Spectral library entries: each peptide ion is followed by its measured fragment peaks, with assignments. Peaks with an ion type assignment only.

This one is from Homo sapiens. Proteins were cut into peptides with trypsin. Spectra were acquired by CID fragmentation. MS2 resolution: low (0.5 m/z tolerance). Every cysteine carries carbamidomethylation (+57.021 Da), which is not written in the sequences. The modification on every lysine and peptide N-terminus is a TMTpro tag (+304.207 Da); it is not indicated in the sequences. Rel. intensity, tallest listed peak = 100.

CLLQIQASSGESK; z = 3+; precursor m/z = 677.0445
451.3 100 "y1+";
538.3 73 "y2+";
566.3 52 "b7++";
609.8 30 "b8++";
644.3 44 "b9-H2O++";
667.3 16 "y3+";
724.3 40 "y4+";
746.3 38 "b11++";
781.0 17 "b12-H2O++";
789.9 39 "b12++";
819.5 20 "b4+";
898.5 14 "y6+";
932.6 24 "b5+";
1060.6 13 "b6+"
Match confidence: 0.99

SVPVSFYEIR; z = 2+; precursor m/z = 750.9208
288.2 32 "y2+";
392.2 37 "b1+";
463.3 12 "a2+";
473.3 12 "b2-H2O+";
491.3 47 "b2+";
687.4 22 "b4+";
741.9 56 "precursor-H2O++";
921.5 13 "b6+";
1010.5 100 "y8+";
1011.5 28 "y8+ 13C";
1084.6 14 "b7+";
1109.5 16 "y9+";
1213.7 55 "b8+";
1214.7 13 "b8+ 13C";
1326.7 15 "b9+"
Match confidence: 0.99